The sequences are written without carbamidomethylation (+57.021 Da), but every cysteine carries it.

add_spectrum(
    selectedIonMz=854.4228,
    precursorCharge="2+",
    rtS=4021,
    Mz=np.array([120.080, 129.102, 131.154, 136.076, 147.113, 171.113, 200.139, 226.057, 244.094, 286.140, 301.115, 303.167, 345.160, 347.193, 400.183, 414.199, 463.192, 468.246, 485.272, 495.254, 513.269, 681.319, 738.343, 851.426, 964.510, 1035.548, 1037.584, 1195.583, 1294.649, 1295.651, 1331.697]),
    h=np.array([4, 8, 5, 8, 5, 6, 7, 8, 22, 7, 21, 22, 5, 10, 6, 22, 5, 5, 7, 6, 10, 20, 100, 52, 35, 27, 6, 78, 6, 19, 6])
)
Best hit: IGDQVCALIGGGGYAEK
Chance of being right: 99%
Modifications: only the fixed ones
Cleavages seen: 11 of 16
Order not shown by the fragments: I1-G2, G11-Y14, A15-E16
Fragment annotation: 129.102 y1-H2O+; 136.076 imm(Y); 147.113 y1+; 171.113 b2+; 244.094 internal DQ; 286.140 b3+; 301.115 internal GDQ; 345.160 internal CAL; 347.193 y3+; 400.183 internal GDQV; 414.199 b4+; 485.272 a5+; 495.254 b5-H2O+; 513.269 b5+; 681.319 y7+; 738.343 y8+; 851.426 y9+; 964.510 y10+; 1035.548 y11+; 1195.583 y12+; 1294.649 y13+

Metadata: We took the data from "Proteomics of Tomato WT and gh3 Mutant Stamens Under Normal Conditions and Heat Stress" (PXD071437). Material from Solanum lycopersicum was analysed. The sample: strain: Micro-Tom; material: stamens from 10 mm floral buds. The protein sample was treated with trypsin for digestion. What were the spectra measured on? Q Exactive.